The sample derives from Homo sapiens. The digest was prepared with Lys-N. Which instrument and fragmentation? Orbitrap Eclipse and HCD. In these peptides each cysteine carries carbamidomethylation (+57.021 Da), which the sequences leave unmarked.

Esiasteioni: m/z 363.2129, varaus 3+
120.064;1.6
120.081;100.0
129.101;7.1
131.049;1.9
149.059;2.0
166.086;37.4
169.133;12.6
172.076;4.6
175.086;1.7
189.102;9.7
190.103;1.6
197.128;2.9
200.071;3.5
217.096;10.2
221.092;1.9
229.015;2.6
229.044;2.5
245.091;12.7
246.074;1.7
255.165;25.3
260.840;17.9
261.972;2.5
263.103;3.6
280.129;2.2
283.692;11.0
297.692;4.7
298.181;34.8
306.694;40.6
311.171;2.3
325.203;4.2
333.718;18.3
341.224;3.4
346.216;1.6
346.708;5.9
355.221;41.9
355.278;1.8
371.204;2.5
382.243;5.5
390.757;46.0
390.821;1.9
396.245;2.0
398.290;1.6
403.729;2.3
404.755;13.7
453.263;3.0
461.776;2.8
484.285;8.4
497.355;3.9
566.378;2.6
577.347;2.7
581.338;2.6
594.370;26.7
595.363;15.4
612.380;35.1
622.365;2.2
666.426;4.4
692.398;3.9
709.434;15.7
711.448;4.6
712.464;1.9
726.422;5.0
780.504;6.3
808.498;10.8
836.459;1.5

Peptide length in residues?
Residues: 9.

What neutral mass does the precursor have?
That works out to 1086.617 Da: (m/z − 1.00728) × 3.

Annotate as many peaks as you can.
y1 +F (166.09), y2 +N (280.13), b3 +KLR (398.29), b4 +V (497.36), b5 +D (612.38), b5^2 (306.69), b6 +P (709.43), b6^2 (355.22), b7 +V (808.50), b7^2 (404.76), b8^2 +N (461.78), y2-17 (263.10), b5-18 (594.37), b5-18^2 (297.69), b5-17^2 (298.18), b6-18^2 (346.22), b6-17^2 (346.71), b7-17^2 (396.25), b8-17^2 (453.26), a7 (780.50), internal PV-28 (169.13), internal PV (197.13), internal PVN (311.17), internal RVD (371.20), internal LRVD (484.29), F immonium (120.08)

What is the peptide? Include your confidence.
KLRVDPVNF, 0.99

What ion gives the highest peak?
The peak at m/z 120.081 belongs to F immonium, i.e. the immonium ion of phenylalanine.

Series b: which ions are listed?
b3, b4, b5, b6, b7 and b8.